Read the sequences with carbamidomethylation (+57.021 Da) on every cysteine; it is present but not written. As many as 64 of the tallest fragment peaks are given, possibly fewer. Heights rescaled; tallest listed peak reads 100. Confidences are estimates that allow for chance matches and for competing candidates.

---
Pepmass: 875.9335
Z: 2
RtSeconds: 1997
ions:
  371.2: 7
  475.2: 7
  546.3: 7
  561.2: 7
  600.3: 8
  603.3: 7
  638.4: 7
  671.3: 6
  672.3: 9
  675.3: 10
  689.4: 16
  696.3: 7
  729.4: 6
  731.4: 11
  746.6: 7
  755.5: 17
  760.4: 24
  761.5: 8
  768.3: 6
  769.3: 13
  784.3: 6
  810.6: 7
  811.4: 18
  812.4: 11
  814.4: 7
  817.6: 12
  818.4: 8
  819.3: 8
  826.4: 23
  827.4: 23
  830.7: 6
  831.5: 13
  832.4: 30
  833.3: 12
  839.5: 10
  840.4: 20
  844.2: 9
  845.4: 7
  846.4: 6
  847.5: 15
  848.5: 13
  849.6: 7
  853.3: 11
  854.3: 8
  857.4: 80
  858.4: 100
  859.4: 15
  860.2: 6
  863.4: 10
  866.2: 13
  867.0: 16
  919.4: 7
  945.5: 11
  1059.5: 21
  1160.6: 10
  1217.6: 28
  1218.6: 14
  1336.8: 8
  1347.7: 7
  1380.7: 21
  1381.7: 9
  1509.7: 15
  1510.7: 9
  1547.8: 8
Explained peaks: 475.2 y5, 603.3 y6 +Q, 731.4 y7 +Q, 832.4 y8 +T, 945.5 y9 +L, 1059.5 y10 +N, 1160.6 y11 +T, 1217.6 y12 +G, 1380.7 y13 +Y, 1509.7 y14 +E, 755.5 y14++, 819.3 y15++ +Q, 371.2 b3 +LQE, 919.4 b8, 1347.7 b12, 1547.8 b14 +AE, 814.4 y8-H2O, 746.6 y14-H2O++, 810.6 y15-H2O++, 675.3 b6-NH3, 867.0 parent-H2O++, 833.3 y8 isotope, 1218.6 y12 isotope, 1381.7 y13 isotope, 1510.7 y14 isotope
Putative peptide: LQEYGTNLTQQAAEGK
Conf.: secure
Modifications: none
Formula: C74H119N21O28
Error: -0.5 ppm
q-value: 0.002

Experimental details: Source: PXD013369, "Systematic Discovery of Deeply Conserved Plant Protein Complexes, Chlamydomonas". Sample origin: Chlamydomonas reinhardtii. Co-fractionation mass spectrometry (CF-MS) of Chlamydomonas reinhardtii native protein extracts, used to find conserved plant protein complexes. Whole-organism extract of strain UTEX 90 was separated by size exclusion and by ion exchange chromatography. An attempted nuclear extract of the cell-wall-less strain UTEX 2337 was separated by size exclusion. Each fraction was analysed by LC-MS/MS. Experimental condition: run type: fraction series; material: whole cells; fraction: 50. Protease: trypsin. Fragmentation type: CID. MS2 resolution: low (0.5 m/z tolerance).